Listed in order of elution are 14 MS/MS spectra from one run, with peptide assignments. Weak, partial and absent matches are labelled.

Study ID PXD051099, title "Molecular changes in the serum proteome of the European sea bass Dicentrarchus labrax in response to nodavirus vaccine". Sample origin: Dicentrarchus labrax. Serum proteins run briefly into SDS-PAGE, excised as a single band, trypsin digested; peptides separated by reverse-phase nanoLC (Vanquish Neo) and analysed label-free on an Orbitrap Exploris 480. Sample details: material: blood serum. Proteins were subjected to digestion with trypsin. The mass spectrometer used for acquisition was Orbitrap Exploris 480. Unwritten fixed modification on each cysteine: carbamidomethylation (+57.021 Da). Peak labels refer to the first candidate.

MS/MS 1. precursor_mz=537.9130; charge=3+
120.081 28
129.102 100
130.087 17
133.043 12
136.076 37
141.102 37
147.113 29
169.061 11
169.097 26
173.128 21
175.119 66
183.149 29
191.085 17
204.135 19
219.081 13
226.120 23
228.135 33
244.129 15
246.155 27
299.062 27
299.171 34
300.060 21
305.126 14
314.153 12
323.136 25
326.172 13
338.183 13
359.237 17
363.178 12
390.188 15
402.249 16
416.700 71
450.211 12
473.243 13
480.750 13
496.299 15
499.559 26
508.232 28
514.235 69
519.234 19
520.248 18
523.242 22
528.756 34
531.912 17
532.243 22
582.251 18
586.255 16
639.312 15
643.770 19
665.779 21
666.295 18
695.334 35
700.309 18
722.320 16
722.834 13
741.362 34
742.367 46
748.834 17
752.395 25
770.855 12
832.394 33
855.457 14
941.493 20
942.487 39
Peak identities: 175.119 (y1) | 246.155 (y2) | 359.237 (y3) | 496.299 (y4) | 665.779 (y10 2+) | 722.320 (y11 2+) | 514.235 (y12 3+) | 169.097 (b2) | 141.102 (a2) | 531.912 (prec-H2O 3+) | 532.243 (prec-NH3 3+) | 326.172 (PID internal) | 133.043 (C(cam) immonium) | 136.076 (Y immonium)
ID: APIDKYETCHLAR and a calcium ion in place of two protons (+37.947 Da), position not fixed by the fragments 75%
Precursor neutral mass: 1610.717 Da

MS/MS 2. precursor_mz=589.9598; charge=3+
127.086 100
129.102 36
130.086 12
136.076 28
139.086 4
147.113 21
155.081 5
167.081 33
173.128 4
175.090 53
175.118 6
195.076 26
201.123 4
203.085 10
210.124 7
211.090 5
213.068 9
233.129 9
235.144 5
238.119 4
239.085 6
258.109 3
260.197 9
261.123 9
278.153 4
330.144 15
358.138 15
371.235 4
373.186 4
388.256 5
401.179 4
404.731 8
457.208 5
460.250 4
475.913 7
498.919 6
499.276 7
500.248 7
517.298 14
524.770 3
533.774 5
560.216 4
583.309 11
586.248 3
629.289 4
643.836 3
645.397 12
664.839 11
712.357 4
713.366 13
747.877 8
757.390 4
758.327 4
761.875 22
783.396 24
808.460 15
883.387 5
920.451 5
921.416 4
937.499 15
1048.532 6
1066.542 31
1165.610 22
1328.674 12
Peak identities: 147.113 (y1) | 260.197 (y2) | 388.256 (y3) | 517.298 (y4) | 645.397 (y5) | 808.460 (y6) | 404.731 (y6 2+) | 937.499 (y7) | 1066.542 (y8) | 533.774 (y8 2+) | 1165.610 (y9) | 583.309 (y9 2+) | 1328.674 (y10) | 664.839 (y10 2+) | 713.366 (y11 2+) | 747.877 (y12 2+) | 498.919 (y12 3+) | 783.396 (y13 2+) | 203.085 (b2) | 129.102 (y1-H2O) | 130.086 (y1-NH3) | 460.250 (y7-H2O 2+) | 1048.532 (y8-H2O) | 524.770 (y8-H2O 2+) | 175.090 (a2) | 139.086 (S(-h2o)P-CO internal) | 167.081 (S(-h2o)P internal) | 233.129 (PY-CO internal) | 238.119 (AS(-h2o)P internal) | 258.109 (EQ internal) | 261.123 (PY internal) | 330.144 (S(-h2o)PY internal) | 401.179 (AS(-h2o)PY internal) | 136.076 (Y immonium)
ID: AMAS(-h2o)PYVEEYKEQLK 90%
Source protein: Apolipoprotein A-I (LOC127362115, A0A8P4GDQ8)
Precursor neutral mass: 1766.858 Da

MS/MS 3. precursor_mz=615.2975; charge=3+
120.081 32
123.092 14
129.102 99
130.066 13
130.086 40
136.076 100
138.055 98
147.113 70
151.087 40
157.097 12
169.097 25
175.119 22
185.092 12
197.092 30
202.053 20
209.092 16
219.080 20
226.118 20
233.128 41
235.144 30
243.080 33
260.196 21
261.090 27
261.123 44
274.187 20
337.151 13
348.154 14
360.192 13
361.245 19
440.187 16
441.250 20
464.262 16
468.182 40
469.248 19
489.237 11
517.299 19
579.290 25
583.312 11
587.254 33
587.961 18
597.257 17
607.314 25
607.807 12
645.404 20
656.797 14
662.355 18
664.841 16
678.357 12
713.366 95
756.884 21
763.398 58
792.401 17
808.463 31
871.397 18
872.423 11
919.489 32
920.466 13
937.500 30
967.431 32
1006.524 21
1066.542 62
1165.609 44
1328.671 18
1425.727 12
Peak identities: 147.113 (y1) | 260.196 (y2) | 517.299 (y4) | 808.463 (y6) | 937.500 (y7) | 469.248 (y7 2+) | 1066.542 (y8) | 1165.609 (y9) | 583.312 (y9 2+) | 1328.671 (y10) | 664.841 (y10 2+) | 1425.727 (y11) | 713.366 (y11 2+) | 756.884 (y12 2+) | 792.401 (y13 2+) | 261.090 (b2) | 129.102 (y1-H2O) | 130.086 (y1-NH3) | 919.489 (y7-H2O) | 920.466 (y7-NH3) | 197.092 (b2-CH4SO) | 243.080 (b2-H2O) | 157.097 (SP-CO internal) | 185.092 (SP internal) | 219.080 (M(ox)A internal) | 233.128 (PY-CO internal) | 261.123 (PY internal) | 348.154 (SPY internal) | 360.192 (PYV internal) | 489.237 (PYVE internal) | 136.076 (Y immonium)
ID: (ac)-AM(ox)ASPYVEEYKEQLK 85%
Source protein: Apolipoprotein A-I (LOC127362115, A0A8P4GDQ8)
Precursor neutral mass: 1842.871 Da

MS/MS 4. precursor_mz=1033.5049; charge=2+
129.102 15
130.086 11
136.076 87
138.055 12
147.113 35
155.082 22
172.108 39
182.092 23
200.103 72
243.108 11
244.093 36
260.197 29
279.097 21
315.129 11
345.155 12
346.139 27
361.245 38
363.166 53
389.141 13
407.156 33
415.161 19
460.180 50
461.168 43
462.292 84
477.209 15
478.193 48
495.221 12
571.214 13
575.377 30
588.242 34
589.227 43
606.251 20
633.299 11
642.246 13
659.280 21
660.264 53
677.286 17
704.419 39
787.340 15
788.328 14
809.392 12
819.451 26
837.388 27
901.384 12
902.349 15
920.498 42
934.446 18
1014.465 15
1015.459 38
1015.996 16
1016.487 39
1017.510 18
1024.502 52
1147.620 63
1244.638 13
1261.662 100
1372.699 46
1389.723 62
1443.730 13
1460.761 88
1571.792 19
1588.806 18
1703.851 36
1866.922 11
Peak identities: 147.113 (y1) | 260.197 (y2) | 361.245 (y3) | 462.292 (y4) | 575.377 (y5) | 704.419 (y6) | 819.451 (y7) | 920.498 (y8) | 1147.620 (y10) | 1261.662 (y11) | 1389.723 (y12) | 1460.761 (y13) | 1588.806 (y14) | 1703.851 (y15) | 1866.922 (y16) | 200.103 (b2) | 363.166 (b3) | 478.193 (b4) | 606.251 (b5) | 677.286 (b6) | 129.102 (y1-H2O) | 130.086 (y1-NH3) | 1017.510 (y9-NH3) | 1244.638 (y11-NH3) | 1372.699 (y12-NH3) | 1443.730 (y13-NH3) | 1571.792 (y14-NH3) | 182.092 (b2-H2O) | 345.155 (b3-H2O) | 346.139 (b3-NH3) | 460.180 (b4-H2O) | 461.168 (b4-NH3) | 588.242 (b5-H2O) | 589.227 (b5-NH3) | 659.280 (b6-H2O) | 660.264 (b6-NH3) | 787.340 (b7-H2O) | 788.328 (b7-NH3) | 901.384 (b8-H2O) | 1014.465 (b9-H2O) | 172.108 (a2) | 1024.502 (prec-H2O 2+) | 243.108 (QN internal) | 244.093 (N(deam)Q internal) | 279.097 (YN(deam) internal) | 315.129 (N(deam)QA internal) | 407.156 (YN(deam)Q internal) | 136.076 (Y immonium)
ID: QAYN(deam)QAQNINTDEITTLK 98%
Source protein: Apolipoprotein A-I (LOC127362115, A0A8P4GDQ8)
Precursor neutral mass: 2064.995 Da

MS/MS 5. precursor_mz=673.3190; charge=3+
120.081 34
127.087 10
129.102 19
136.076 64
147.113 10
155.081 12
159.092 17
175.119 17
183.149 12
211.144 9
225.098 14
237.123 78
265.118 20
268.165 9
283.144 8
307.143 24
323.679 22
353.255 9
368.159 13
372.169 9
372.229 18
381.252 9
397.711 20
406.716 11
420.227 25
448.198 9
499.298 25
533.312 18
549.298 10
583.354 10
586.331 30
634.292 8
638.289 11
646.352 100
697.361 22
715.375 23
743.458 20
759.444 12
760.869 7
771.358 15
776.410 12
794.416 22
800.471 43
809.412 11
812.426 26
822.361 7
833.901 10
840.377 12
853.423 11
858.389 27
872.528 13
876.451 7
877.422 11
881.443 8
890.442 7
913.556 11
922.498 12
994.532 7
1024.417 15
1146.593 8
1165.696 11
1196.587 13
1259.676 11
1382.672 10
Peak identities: 175.119 (y1) | 499.298 (y4) | 586.331 (y5) | 715.375 (y6) | 812.426 (y7) | 406.716 (y7 2+) | 881.443 (y8) | 994.532 (y9) | 1196.587 (y11) | 1382.672 (y12) | 877.422 (y15 2+) | 265.118 (b2) | 822.361 (b6) | 1024.417 (b8) | 697.361 (y6-H2O) | 794.416 (y7-H2O) | 397.711 (y7-H2O 2+) | 237.123 (a2) | 225.098 (SH internal) | 372.169 (FSH internal) | 120.081 (F immonium) | 136.076 (Y immonium) | 159.092 (W immonium)
ID: TYFSHWSDLS(-h2o)PESPQVR 75%; TYFSHWSDLSPE(-h2o)SPQVR 15%
Same sequence; the site is what is uncertain.
Source protein: Globin domain-containing protein (LOC127357144, A0A8P4KR17)
Precursor neutral mass: 2016.935 Da

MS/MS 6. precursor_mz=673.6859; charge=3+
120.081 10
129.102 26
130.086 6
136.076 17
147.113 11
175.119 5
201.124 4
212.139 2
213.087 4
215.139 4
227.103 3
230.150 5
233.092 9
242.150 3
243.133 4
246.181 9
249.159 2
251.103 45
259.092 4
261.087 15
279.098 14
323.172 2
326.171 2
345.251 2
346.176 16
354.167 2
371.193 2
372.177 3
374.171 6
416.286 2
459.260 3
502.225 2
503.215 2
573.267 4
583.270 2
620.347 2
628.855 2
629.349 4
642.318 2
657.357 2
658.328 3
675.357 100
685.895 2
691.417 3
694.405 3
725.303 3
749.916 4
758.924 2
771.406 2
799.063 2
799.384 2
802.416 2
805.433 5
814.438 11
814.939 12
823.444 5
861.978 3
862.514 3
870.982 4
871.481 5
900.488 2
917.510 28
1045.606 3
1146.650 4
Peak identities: 147.113 (y1) | 246.181 (y2) | 345.251 (y3) | 416.286 (y4) | 691.417 (y6) | 917.510 (y8) | 459.260 (y8 2+) | 1045.606 (y9) | 1146.650 (y10) | 694.405 (y12 2+) | 758.924 (y13 2+) | 814.438 (y14 2+) | 870.982 (y15 2+) | 279.098 (b2) | 503.215 (b4) | 129.102 (y1-H2O) | 130.086 (y1-NH3) | 900.488 (y8-NH3) | 628.855 (y11-H2O 2+) | 629.349 (y11-NH3 2+) | 685.895 (y12-NH3 2+) | 749.916 (y13-H2O 2+) | 805.433 (y14-H2O 2+) | 861.978 (y15-H2O 2+) | 261.087 (b2-H2O) | 374.171 (b3-H2O) | 251.103 (a2) | 212.139 (TK-H2O internal) | 215.139 (EL-CO internal) | 227.103 (PE internal) | 230.150 (TK internal) | 242.150 (LQ internal) | 243.133 (EL internal) | 354.167 (IE(-h2o)E internal) | 371.193 (ELQ internal) | 573.267 (PEFQA internal) | 120.081 (F immonium) | 136.076 (Y immonium) | 814.939 (y14 2+ M+1) | 871.481 (y15 2+ M+1)
ID: DYIE(-h2o)ELQTKPEFQAVVK 40%; D(-h2o)YIEELQTKPEFQAVVK 30%; DYIEE(-h2o)LQTKPEFQAVVK 15%
Same sequence; the site is what is uncertain.
Precursor neutral mass: 2018.036 Da

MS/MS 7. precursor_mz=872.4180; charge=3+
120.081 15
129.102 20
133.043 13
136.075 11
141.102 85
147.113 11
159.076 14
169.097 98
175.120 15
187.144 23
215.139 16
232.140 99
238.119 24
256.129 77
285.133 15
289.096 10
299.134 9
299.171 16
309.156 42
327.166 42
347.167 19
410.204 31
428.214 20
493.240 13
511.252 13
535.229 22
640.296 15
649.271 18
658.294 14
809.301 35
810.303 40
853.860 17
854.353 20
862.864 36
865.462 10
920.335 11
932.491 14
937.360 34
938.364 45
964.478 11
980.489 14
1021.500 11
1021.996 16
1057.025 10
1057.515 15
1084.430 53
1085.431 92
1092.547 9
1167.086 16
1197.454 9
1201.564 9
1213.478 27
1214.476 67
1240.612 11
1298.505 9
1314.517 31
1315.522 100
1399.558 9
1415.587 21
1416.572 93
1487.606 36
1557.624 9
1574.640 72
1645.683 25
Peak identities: 147.113 (y1) | 865.462 (y8) | 980.489 (y9) | 964.478 (y18 2+) | 1021.500 (y19 2+) | 1057.025 (y20 2+) | 1092.547 (y21 2+) | 215.139 (b2) | 129.102 (y1-H2O) | 187.144 (a2) | 120.081 (F immonium) | 133.043 (C(cam) immonium) | 1021.996 (y19 2+ M+1)
ID: ITGCAANSGMNIAVM(ox)KN(deam)GVNMFAVK 60%; ITGCAANSGM(ox)NIAVMKN(deam)GVNMFAVK 30%
Same sequence; the site is what is uncertain.
Source protein: C1q domain-containing protein (LOC127368403, A0A8C4E9R9)
Precursor neutral mass: 2614.232 Da

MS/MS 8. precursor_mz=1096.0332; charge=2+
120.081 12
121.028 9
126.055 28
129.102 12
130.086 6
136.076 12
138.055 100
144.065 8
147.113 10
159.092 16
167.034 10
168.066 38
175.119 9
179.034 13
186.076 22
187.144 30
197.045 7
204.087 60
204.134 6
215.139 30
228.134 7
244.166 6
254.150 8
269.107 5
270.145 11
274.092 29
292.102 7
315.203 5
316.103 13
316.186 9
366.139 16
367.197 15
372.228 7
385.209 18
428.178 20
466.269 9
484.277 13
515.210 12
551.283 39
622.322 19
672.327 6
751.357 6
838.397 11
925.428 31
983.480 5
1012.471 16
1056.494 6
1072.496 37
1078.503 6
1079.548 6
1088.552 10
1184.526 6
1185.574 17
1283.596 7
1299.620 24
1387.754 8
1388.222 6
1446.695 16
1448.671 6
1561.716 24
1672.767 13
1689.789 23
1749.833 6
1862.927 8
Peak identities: no ion series assigned
ID: unidentified
Precursor neutral mass: 2190.052 Da

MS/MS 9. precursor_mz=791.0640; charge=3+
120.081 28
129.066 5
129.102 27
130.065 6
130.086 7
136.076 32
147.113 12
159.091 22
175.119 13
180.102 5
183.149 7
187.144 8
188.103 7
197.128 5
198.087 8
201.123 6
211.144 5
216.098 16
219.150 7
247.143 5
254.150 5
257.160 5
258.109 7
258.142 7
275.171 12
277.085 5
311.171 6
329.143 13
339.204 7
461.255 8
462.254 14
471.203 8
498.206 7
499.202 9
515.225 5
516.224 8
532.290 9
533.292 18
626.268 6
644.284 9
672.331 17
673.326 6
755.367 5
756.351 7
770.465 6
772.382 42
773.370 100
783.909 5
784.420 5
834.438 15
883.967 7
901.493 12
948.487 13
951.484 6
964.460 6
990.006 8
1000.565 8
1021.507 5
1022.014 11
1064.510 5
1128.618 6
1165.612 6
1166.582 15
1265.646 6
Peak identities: 175.119 (y1) | 951.484 (y7) | 1166.582 (y9) | 1265.646 (y10) | 783.909 (y13 2+) | 834.438 (y14 2+) | 883.967 (y15 2+) | 948.487 (y16 2+) | 1022.014 (y17 2+) | 216.098 (b2) | 990.006 (y17-CH4SO 2+) | 198.087 (b2-H2O) | 311.171 (b3-H2O) | 188.103 (a2) | 136.076 (Y immonium)
ID: NTIM(ox)EVTTSLVSQYKDQLQ(deam)R 55%; NTIM(ox)EVTTSLVSQYKDQ(deam)LQR 35%
Same sequence; the site is what is uncertain.
Source protein: Complement C3 (LOC127354389, A0A8C4HN87)
Precursor neutral mass: 2370.170 Da

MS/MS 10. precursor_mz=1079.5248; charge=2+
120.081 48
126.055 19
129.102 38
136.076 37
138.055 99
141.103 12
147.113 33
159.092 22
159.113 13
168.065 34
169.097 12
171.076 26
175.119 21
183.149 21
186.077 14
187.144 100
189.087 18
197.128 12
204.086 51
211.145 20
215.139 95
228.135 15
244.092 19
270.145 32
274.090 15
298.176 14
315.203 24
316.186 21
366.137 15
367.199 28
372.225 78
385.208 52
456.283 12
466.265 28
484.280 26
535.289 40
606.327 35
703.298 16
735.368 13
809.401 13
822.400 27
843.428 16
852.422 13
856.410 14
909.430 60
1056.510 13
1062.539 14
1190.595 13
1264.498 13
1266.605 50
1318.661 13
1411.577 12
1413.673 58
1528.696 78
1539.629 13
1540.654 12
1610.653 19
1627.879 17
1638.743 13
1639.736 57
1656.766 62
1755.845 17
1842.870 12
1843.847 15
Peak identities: 147.113 (y1) | 315.203 (y3) | 372.225 (y4) | 535.289 (y5) | 606.327 (y6) | 735.368 (y7) | 822.400 (y8) | 909.430 (y9) | 1056.510 (y10) | 1266.605 (y12) | 1413.673 (y13) | 1528.696 (y14) | 1656.766 (y15) | 1755.845 (y16) | 1842.870 (y17) | 215.139 (b2) | 316.186 (b3) | 1843.847 (b17) | 129.102 (y1-H2O) | 1638.743 (y15-H2O) | 1639.736 (y15-NH3) | 197.128 (b2-H2O) | 298.176 (b3-H2O) | 385.208 (b4-H2O) | 484.280 (b5-H2O) | 187.144 (a2) | 141.103 (PA-CO internal) | 169.097 (PA internal) | 171.076 (TS-H2O internal) | 189.087 (TS internal) | 228.135 (VQ internal) | 244.092 (QD internal) | 120.081 (F immonium) | 136.076 (Y immonium)
ID: TLTSVQDFN(-nh3)LFSSEAYGPAK 75%
Precursor neutral mass: 2157.035 Da

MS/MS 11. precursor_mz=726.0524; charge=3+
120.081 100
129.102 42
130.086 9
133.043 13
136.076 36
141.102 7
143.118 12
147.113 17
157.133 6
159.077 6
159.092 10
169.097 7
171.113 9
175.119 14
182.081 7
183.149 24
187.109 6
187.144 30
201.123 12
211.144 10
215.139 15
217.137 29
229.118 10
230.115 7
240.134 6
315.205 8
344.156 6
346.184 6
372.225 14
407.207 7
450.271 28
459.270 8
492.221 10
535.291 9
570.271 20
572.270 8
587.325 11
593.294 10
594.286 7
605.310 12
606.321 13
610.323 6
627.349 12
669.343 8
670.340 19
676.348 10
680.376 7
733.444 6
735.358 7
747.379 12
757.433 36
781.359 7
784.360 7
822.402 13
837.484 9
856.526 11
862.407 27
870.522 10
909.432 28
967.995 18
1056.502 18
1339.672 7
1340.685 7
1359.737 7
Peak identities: 147.113 (y1) | 492.221 (y4) | 605.310 (y5) | 676.348 (y6) | 747.379 (y7) | 862.407 (y8) | 1339.672 (y13) | 670.340 (y13 2+) | 171.113 (b2) | 627.349 (b6) | 837.484 (b8) | 129.102 (y1-H2O) | 130.086 (y1-NH3) | 201.123 (y2-NH3) | 610.323 (b6-NH3) | 143.118 (a2) | 133.043 (C(cam) immonium) | 1340.685 (y13 M+1)
ID: AVTQNLPLPLD(-h2o)GIDAALCNAK 35%
Precursor neutral mass: 2175.135 Da

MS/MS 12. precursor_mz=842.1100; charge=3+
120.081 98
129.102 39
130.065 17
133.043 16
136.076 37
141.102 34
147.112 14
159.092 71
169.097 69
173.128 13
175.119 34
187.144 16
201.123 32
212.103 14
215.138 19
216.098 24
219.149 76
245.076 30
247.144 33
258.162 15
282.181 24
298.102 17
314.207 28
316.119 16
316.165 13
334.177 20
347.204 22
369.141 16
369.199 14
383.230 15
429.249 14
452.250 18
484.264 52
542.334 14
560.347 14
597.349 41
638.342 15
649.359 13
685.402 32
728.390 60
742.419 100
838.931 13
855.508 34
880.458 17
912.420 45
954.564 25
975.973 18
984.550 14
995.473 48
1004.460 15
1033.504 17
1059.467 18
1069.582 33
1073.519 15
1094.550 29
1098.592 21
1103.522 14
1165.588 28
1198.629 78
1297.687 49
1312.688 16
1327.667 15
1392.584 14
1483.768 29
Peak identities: 175.119 (y1) | 685.402 (y6) | 742.419 (y7) | 855.508 (y8) | 984.550 (y9) | 1098.592 (y10) | 1312.688 (y12) | 169.097 (b2) | 282.181 (b3) | 383.230 (b4) | 1327.667 (b11) | 484.264 (y9-NH3 2+) | 452.250 (b5-H2O) | 141.102 (a2) | 159.092 (W immonium)
ID: (+26)-AAITSWWEKIDVNEIGPQALTR 85%
Precursor neutral mass: 2523.308 Da

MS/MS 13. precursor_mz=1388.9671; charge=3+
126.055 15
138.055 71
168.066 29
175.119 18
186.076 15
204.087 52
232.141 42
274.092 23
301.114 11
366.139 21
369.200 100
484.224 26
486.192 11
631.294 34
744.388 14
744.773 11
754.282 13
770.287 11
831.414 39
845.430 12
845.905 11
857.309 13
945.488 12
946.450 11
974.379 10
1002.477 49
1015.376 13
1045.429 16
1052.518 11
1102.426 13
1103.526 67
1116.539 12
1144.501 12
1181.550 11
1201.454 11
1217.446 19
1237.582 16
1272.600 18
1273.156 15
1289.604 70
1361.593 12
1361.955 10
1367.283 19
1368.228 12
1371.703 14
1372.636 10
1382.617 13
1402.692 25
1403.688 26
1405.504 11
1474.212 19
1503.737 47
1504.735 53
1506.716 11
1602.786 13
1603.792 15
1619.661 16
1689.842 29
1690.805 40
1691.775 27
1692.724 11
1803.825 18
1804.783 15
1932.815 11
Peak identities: 175.119 (y1) | 232.141 (y2) | 369.200 (y3) | 484.224 (y4) | 631.294 (y5) | 744.388 (y6) | 831.414 (y7) | 1002.477 (y9) | 1103.526 (y10) | 1289.604 (y11) | 1402.692 (y12) | 1503.737 (y13) | 1602.786 (y14) | 1689.842 (y15) | 845.430 (y15 2+) | 486.192 (b4) | 770.287 (b6) | 857.309 (b7) | 1015.376 (b9) | 1102.426 (b10) | 1217.446 (b11) | 1405.504 (b13) | 1619.661 (b15) | 1932.815 (b18) | 1272.600 (y11-NH3) | 744.773 (b14-H2O 2+) | 1382.617 (prec-NH3 3+) | 301.114 (QGD internal) | 1403.688 (y12 M+1) | 1504.735 (y13 M+1) | 1603.792 (y14 M+1)
ID: DNQQM(ox)HSSASN(deam)GMTLALEQGDQLSVTLWTGNSIFDHGR via the M+2 peak 90%
Source protein: C1q domain-containing protein (LOC127368403, A0A8C4E9R9)
Precursor neutral mass: 4163.879 Da (M+2 peak)

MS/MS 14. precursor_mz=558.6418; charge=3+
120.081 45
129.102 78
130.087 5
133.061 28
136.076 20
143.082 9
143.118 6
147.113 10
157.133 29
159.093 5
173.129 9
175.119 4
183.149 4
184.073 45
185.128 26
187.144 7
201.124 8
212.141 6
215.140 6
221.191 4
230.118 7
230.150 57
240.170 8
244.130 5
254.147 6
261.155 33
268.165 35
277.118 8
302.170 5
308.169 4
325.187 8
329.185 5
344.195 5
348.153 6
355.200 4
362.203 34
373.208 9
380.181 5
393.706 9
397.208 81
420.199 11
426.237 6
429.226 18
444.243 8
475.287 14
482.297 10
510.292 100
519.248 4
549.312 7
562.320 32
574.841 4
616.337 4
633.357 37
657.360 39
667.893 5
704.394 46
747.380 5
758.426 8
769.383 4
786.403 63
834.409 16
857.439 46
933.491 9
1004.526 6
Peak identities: 133.061 (y1) | 261.155 (y2) | 362.203 (y3) | 475.287 (y4) | 562.320 (y5) | 633.357 (y6) | 704.394 (y7) | 268.165 (b2) | 397.208 (b3) | 510.292 (b4) | 657.360 (b5) | 786.403 (b6) | 857.439 (b7) | 244.130 (y2-NH3) | 344.195 (y3-H2O) | 380.181 (b3-NH3) | 769.383 (b6-NH3) | 240.170 (a2) | 482.297 (a4) | 143.082 (AA internal) | 157.133 (AI-CO internal) | 173.129 (SI-CO internal) | 185.128 (AI internal) | 187.144 (IT-CO internal) | 201.124 (SI internal) | 212.141 (TK-H2O internal) | 215.140 (IT internal) | 230.150 (TK internal) | 277.118 (FE internal) | 302.170 (SIT internal) | 348.153 (FEA internal) | 373.208 (ASIT internal) | 519.248 (EIFE internal) | 120.081 (F immonium)
ID: (+26)-LQEIFEAIAASITKN 90%
Source protein: Apolipoprotein A-I (LOC127362115, A0A8P4GDQ8)
Precursor neutral mass: 1672.904 Da